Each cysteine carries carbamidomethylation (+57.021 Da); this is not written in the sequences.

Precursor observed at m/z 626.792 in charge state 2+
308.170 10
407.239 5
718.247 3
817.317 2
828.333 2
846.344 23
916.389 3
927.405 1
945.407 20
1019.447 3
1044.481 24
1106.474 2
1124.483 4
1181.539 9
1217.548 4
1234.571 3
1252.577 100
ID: AHVVPCFDASK plus a sodium ion in place of a proton (+21.982 Da), site not determined, strong
Source protein: Filamin-A (FLNA, P21333)
Species: Homo sapiens
Identified fragments: 308.170 [b3] | 407.239 [b4] | 828.333 [y7-H2O] | 846.344 [y7] | 927.405 [y8-H2O] | 945.407 [y8] | 1019.447 [b9] | 1044.481 [y9] | 1106.474 [b10] | 1181.539 [y10] | 1252.577 [precursor]

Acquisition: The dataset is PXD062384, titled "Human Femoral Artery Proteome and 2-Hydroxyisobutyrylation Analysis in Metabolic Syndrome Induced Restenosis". Organism of origin: Homo sapiens. Protease for the digest: trypsin. Acquisition was done on timsTOF Pro. Charge deconvolution was applied to those fragments whose charge was readable.